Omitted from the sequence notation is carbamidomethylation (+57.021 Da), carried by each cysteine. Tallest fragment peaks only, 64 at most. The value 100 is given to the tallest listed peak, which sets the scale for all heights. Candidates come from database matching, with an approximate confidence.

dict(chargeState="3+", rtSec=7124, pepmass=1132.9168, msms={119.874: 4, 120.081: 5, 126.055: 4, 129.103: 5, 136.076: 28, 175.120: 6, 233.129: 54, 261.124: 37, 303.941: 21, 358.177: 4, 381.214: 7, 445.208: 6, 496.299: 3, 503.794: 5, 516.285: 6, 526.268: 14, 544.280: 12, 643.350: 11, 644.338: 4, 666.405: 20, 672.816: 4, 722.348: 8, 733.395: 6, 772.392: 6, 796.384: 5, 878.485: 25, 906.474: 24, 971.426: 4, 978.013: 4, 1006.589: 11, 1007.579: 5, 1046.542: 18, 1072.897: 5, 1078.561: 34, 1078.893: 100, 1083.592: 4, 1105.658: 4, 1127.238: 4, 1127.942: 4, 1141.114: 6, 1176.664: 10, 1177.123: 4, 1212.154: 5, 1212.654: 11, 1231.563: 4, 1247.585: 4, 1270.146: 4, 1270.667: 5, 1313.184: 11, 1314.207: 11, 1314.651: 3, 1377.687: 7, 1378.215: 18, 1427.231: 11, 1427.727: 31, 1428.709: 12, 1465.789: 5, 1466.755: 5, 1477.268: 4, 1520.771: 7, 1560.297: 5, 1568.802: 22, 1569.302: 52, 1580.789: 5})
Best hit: YPPSVVESDAADIVFLIDSSDAVKPDGIAHIR
Conf.: secure
Modifications: none | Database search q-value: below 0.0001 | Source protein: Collagen alpha-3(VI) chain (Col6a3, E9PWQ3) | Position in protein: 1422-1453 | Taxon: Mus musculus | Measured neutral mass: 3395.729 Da | Stretches of unproven order: S8-D9, I13-I17, S19-D21, P25-D26, G27-I28, A29-I31
Annotation: immonium F (120.081), immonium Y (136.076), y1 (175.120), a2 (233.129), b2 (261.124), b3 (358.177), internal PPSV (381.214), b4 (445.208), y4 (496.299), y9++ (503.794), a5 (516.285), b5-H2O (526.268), b5 (544.280), b6 (643.350), y6 (666.405), y14++ (733.395), b7 (772.392), y8 (878.485), y9 (1006.589), y31+++ (1078.561), y31+++ iso1 (1078.893), y20++ (1083.592), y10 (1105.658), parent-NH3+++ (1127.238), y21++ (1141.114), y11 (1176.664), y23++ (1212.154), y23++ iso1 (1212.654), b12 (1231.563), y25++ (1313.184), y26++ (1377.687), y27++ (1427.231), y27++ iso1 (1427.727), y14 (1465.789), y30-NH3++ (1560.297), y30++ (1568.802), y30++ iso1 (1569.302), y15 (1580.789)

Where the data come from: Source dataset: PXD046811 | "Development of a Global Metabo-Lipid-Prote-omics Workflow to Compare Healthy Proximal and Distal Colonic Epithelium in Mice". Source species: Mus musculus. Experimental condition: genotype: wild type; health: healthy. Proteins were proteolysed with trypsin. Data were collected with HCD fragmentation on Q Exactive HF-X.